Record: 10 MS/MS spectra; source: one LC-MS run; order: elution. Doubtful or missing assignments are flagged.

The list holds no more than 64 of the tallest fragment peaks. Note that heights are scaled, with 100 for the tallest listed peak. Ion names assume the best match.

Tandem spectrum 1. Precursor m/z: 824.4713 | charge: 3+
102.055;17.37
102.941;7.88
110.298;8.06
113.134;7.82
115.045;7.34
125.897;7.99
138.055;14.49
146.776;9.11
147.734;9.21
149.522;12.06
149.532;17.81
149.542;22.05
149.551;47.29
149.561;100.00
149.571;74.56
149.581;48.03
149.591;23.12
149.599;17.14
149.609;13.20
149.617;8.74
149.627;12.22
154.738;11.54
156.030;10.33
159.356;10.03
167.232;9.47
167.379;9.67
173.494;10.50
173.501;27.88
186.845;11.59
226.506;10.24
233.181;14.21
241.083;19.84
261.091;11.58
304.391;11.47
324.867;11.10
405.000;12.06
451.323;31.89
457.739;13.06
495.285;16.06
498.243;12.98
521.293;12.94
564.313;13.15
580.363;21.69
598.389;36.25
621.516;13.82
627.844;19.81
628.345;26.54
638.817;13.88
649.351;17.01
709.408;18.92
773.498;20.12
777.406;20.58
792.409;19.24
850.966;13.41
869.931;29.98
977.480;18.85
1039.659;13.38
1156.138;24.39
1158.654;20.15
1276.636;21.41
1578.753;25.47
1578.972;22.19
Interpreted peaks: {"451.323": "y1+ +K[TMTpro]", "598.389": "y5++", "521.293": "b2+ +[TMTpro]-SE", "649.351": "b3+ +Q", "777.406": "b4+ +Q", "977.480": "b6+ +AE", "1276.636": "b9+ +ALD", "102.055": "Imm-E"}
Leading candidate: [TMTpro]-SEQQAEALDSPQK[TMTpro]K[TMTpro]
Probability: 90%

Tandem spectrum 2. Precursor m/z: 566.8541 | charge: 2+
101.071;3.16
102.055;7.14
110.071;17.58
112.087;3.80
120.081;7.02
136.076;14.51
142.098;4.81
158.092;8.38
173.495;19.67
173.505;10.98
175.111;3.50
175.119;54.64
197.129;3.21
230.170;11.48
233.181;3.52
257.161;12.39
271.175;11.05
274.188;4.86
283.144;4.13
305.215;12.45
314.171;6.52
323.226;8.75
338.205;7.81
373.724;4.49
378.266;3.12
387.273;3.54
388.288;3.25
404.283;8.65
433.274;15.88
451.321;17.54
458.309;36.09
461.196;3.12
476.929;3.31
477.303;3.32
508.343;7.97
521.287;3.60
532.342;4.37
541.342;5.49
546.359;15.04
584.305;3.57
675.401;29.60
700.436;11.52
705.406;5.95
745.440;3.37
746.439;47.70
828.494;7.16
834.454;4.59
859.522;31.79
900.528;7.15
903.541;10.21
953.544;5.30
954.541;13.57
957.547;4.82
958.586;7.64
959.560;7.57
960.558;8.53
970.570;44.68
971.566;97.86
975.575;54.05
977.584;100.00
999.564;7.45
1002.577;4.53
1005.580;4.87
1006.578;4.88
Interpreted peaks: {"175.119": "y1+ +R", "274.188": "y2+ +V", "387.273": "y3+ +I", "458.309": "y4+ +A", "700.436": "y6+ +LE", "433.274": "b1+ +[TMTpro]-Q", "546.359": "b2+ +L", "675.401": "b3+ +E", "746.439": "b4+ +A", "859.522": "b5+ +I", "958.586": "b6+ +V", "158.092": "y1-NH3+", "257.161": "y2-NH3+", "314.171": "int(LEA)", "101.071": "Imm-Q", "102.055": "Imm-E", "112.087": "Imm-R-NH3", "305.215": "intact tag"}
Leading candidate: [TMTpro]-QLEAIVR
Probability: 99%

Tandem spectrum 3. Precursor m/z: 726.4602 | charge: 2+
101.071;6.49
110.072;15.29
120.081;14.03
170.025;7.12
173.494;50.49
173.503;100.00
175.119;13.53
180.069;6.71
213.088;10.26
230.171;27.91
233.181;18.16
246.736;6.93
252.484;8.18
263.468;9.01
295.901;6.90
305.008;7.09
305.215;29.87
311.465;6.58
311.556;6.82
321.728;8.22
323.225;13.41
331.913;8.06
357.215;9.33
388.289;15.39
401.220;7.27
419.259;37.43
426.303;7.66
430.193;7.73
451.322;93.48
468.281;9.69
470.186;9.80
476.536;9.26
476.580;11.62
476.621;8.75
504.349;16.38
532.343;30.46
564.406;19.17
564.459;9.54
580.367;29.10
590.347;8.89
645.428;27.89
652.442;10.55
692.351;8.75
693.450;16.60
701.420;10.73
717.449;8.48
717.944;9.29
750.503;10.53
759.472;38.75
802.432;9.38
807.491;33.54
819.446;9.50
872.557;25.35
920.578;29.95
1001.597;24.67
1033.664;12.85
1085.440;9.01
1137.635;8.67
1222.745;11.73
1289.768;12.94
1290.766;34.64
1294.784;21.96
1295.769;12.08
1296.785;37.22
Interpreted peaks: {"451.322": "y1+ +K[TMTpro]", "580.367": "y2+ +E", "693.450": "y3+ +I", "807.491": "y4+ +N", "920.578": "y5+ +L", "1033.664": "y6+ +I", "419.259": "b1+ +[TMTpro]-N", "532.343": "b2+ +I", "645.428": "b3+ +L", "759.472": "b4+ +N", "872.557": "b5+ +I", "1001.597": "b6+ +E", "504.349": "a2+", "717.449": "parent-H2O++", "717.944": "parent-NH3++", "305.215": "intact tag"}
Leading candidate: [TMTpro]-NILNIEK[TMTpro]
Probability: 99%

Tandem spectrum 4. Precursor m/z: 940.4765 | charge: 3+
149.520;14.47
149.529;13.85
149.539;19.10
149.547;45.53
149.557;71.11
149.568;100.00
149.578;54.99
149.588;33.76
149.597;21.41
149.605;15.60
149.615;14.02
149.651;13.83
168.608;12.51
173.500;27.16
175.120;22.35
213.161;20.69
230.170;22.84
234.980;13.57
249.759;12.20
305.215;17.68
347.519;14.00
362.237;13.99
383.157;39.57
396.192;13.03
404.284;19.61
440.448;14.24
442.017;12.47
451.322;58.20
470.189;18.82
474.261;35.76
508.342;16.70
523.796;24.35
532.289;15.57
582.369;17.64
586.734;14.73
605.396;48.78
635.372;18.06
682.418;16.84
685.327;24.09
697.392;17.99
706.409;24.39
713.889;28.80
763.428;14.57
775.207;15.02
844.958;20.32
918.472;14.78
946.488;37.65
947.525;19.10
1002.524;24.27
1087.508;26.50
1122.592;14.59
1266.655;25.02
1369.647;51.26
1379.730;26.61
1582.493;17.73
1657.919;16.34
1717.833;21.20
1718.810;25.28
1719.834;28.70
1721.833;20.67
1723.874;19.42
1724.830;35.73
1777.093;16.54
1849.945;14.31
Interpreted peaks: {"451.322": "y1+ +K[TMTpro]", "582.369": "y2+ +M", "697.392": "y3+ +D", "1087.508": "y7+", "1369.647": "y10+ +PGQ", "685.327": "y10++", "404.284": "b1+ +[TMTpro]-V", "635.372": "b4+ +SGS", "706.409": "b5+ +A", "1266.655": "b11+", "1379.730": "b12+ +L", "305.215": "intact tag"}
Leading candidate: [TMTpro]-VSGSATGTVSDLAPGQSGMDDMK[TMTpro]
Probability: 90%

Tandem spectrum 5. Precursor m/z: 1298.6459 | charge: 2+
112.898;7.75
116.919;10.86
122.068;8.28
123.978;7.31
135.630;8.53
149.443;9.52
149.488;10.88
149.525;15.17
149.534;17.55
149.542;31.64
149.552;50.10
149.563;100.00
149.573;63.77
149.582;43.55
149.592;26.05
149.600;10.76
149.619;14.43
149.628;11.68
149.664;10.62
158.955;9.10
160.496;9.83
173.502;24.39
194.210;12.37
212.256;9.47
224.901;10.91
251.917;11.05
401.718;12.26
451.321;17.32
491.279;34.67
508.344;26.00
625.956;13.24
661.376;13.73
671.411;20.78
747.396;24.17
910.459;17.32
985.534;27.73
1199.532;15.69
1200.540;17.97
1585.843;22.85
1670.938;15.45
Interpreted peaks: {"451.321": "y1+ +K[TMTpro]", "508.344": "y2+ +G", "671.411": "y3+ +Y", "985.534": "y7+", "491.279": "b2+ +[TMTpro]-AD", "747.396": "b4+ +QQ", "910.459": "b5+ +Y", "1199.532": "b7+ +EC[Carbamidomethyl]", "1200.540": "b7+ M+1"}
Leading candidate: [TMTpro]-ADQQYEC[Carbamidomethyl]VAEIGEGAYGK[TMTpro]
Probability: 90%

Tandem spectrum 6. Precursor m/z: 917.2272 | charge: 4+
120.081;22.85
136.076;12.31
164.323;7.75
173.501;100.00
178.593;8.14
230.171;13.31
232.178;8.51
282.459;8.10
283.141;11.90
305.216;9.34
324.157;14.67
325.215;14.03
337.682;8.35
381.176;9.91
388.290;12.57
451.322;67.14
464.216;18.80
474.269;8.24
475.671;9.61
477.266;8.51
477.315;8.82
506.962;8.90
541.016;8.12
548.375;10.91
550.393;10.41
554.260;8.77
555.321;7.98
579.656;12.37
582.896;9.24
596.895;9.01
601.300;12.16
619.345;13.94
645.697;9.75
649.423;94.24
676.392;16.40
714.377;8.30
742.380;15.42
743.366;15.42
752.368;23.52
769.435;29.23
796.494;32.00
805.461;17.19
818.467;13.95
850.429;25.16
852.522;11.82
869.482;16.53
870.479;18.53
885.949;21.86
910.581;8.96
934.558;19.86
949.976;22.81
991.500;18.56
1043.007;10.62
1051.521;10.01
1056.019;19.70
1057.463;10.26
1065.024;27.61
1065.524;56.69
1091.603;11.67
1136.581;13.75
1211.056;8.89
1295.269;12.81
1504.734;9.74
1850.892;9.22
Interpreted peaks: {"451.322": "y1+ +K[TMTpro]", "649.423": "y3+ +PT", "325.215": "y3++", "796.494": "y4+ +F", "769.435": "y11++", "1136.581": "b8+", "752.368": "b11++ +HTE", "850.429": "b13++ +PV", "885.949": "b14++ +A", "949.976": "b15++ +Q", "1065.024": "b17++ +TE", "743.366": "b11-H2O++", "991.500": "b16-H2O++", "1056.019": "b17-H2O++", "324.157": "int(EPP)", "381.176": "int(PPEG)", "120.081": "Imm-F", "305.216": "intact tag", "1065.524": "b17++ M+1"}
Leading candidate: [TMTpro]-GTETSQVEHTEPVAQTEPPEGTFLFPTK[TMTpro]
Probability: 90%

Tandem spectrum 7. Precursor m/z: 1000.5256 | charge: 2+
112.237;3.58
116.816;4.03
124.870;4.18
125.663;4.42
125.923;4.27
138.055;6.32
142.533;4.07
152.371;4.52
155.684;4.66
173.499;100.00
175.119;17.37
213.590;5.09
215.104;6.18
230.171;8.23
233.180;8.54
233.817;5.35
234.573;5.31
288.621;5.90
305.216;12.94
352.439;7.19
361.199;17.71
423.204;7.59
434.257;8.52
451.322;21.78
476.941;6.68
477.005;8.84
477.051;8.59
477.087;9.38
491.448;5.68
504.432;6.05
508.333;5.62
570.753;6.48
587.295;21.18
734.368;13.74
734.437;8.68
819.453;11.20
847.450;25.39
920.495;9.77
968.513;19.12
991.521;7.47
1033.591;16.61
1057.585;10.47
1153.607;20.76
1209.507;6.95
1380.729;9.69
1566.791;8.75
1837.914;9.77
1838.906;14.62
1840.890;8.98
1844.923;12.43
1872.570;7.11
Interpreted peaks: {"175.119": "y1+ +R", "361.199": "y2+ +W", "587.295": "y4+ +PE", "1153.607": "y9+", "1380.729": "y12+ +GGL", "1566.791": "y14+ +GE", "434.257": "b1+ +[TMTpro]-E", "734.368": "b5+", "847.450": "b6+ +L", "1057.585": "b8+ +PL", "819.453": "a6+", "991.521": "parent-H2O++", "305.216": "intact tag"}
Leading candidate: [TMTpro]-EGEGGLPLQVEPEWR
Probability: 99%

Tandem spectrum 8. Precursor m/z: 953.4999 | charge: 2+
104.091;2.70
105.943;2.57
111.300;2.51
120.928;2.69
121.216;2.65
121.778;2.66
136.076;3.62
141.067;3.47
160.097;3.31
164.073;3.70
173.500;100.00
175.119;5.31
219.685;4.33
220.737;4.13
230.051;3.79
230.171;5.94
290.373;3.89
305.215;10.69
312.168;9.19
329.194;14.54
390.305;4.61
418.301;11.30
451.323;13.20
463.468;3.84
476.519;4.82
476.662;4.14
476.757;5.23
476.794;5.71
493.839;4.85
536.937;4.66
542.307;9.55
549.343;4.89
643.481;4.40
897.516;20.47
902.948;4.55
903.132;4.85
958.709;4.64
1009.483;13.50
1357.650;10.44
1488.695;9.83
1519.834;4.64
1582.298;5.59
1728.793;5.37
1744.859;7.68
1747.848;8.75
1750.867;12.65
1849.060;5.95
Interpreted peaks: {"175.119": "y1+ +R", "329.194": "y3+ +PG", "542.307": "y5+ +NV", "897.516": "y8+ +ILE", "1357.650": "y12+", "1488.695": "y13+ +M", "418.301": "b1+ +[TMTpro]-L", "549.343": "b2+ +M", "1009.483": "b6+", "312.168": "y3-NH3+", "390.305": "a1+", "305.215": "intact tag"}
Leading candidate: [TMTpro]-LMGC[Carbamidomethyl]QDILENVPGR
Probability: 90%

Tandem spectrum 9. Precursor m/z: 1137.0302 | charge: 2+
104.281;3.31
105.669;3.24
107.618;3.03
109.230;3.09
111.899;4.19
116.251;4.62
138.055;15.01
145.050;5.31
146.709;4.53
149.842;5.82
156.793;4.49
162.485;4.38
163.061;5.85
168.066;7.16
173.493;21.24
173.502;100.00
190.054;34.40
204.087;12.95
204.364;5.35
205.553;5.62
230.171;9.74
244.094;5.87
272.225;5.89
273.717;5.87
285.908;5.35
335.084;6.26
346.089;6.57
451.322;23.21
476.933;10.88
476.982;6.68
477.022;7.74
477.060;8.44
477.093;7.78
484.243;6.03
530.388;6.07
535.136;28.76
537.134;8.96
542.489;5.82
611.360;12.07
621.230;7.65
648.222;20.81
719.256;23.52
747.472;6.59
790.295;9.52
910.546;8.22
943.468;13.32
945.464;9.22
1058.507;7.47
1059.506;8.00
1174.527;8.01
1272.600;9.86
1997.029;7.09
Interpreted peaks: {"451.322": "y1+ +K[TMTpro]", "943.468": "y6+", "190.054": "b1+ +[Acetyl]-M[Oxidation]", "535.136": "b4+ +DDD", "648.222": "b5+ +I", "719.256": "b6+ +A", "790.295": "b7+ +A", "346.089": "int(DDD)"}
Leading candidate: [Acetyl]-M[Oxidation]DDDIAALVVDNGSGMC[Carbamidomethyl]K[TMTpro]
Probability: 90%

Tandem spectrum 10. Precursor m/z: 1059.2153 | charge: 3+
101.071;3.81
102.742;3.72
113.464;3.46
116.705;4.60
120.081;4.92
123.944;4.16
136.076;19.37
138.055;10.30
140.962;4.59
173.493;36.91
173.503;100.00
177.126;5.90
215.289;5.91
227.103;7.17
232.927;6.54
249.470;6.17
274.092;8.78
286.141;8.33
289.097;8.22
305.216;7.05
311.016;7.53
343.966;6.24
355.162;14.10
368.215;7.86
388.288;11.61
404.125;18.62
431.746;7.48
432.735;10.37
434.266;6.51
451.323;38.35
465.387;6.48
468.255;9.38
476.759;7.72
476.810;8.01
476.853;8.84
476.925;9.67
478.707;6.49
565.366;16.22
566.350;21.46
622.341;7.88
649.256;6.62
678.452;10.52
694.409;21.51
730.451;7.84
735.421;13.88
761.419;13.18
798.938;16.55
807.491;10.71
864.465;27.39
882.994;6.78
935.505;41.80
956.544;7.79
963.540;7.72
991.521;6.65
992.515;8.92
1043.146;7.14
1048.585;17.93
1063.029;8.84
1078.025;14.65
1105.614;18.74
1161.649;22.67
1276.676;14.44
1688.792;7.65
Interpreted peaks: {"451.323": "y1+ +K[TMTpro]", "864.465": "y6+", "432.735": "y6++", "935.505": "y7+ +A", "468.255": "y7++", "1105.614": "y9+ +LG", "622.341": "b3+ +[TMTpro]-IGM[Oxidation]", "992.515": "b6+ +PC[Carbamidomethyl]L", "136.076": "Imm-Y"}
Leading candidate: [TMTpro]-IGM[Oxidation]PC[Carbamidomethyl]LTLYLTSPSESLGAGSDGPK[TMTpro]
Probability: 50%
Not ruled out: [TMTpro]-IGM[Oxidation]PC[Carbamidomethyl]LTLYLTSPSESGLAGSDGPK[TMTpro] [5%]

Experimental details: The sample was prepared from Mus musculus. enzyme=trypsin. The instrument was Orbitrap Fusion, and the fragmentation method was HCD.